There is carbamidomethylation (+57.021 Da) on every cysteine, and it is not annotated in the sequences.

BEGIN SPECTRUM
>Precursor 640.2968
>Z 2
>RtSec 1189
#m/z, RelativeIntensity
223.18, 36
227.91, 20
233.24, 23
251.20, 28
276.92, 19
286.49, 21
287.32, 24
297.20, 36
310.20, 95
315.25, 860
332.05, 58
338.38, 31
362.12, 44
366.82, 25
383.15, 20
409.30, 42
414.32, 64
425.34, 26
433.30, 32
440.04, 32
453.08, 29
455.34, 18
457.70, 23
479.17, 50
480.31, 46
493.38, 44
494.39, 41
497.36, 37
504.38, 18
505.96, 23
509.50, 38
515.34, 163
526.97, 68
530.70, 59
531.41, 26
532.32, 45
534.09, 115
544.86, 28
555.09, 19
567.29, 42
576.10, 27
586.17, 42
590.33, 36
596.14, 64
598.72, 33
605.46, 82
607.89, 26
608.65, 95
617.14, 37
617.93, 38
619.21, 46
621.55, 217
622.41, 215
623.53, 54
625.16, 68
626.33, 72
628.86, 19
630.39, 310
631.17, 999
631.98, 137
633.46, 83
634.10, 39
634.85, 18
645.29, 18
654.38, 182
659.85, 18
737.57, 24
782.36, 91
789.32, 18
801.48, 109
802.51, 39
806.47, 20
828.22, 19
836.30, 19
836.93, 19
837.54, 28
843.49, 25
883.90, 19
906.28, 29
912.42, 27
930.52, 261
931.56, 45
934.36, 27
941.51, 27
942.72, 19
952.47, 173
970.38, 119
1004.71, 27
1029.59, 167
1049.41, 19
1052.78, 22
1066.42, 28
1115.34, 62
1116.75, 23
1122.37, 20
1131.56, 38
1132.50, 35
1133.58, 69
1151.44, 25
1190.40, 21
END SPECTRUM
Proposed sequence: YSVEM[+15.9949]SSAVYK
Confidence: 99%
Other candidates: n/a
Modified residues: oxidation on M5
Theoretical neutral mass: 1278.5802 Da
Precursor error: -0.9 ppm
Backbone bonds with an ion: 8 of 10
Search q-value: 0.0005
Observed mass: 1278.579 Da
Stretches of unproven order: Y1-S2, S7-A8
Matched peaks:
310.20  y2+ +YK
409.30  y3+ +V
567.29  y5+ +SA
654.38  y6+ +S
801.48  y7+ +M[+15.9949]
930.52  y8+ +E
1029.59  y9+ +V
515.34  y9++
251.20  b2+ +YS
626.33  b5+ +VEM[+15.9949]
970.38  b9+
1133.58  b10+ +Y
912.42  y8-H2O+
233.24  b2-H2O+
782.36  b7-H2O+
952.47  b9-H2O+
223.18  a2+
631.17  precursor-H2O++
802.51  y7+ isotope
931.56  y8+ isotope

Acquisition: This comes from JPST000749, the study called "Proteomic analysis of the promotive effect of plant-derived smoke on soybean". Sample details: organism: Glycine max (soybean). Digestion was done with trypsin. The measurements were made on LTQ Orbitrap. MS2 resolution: low (0.5 m/z tolerance).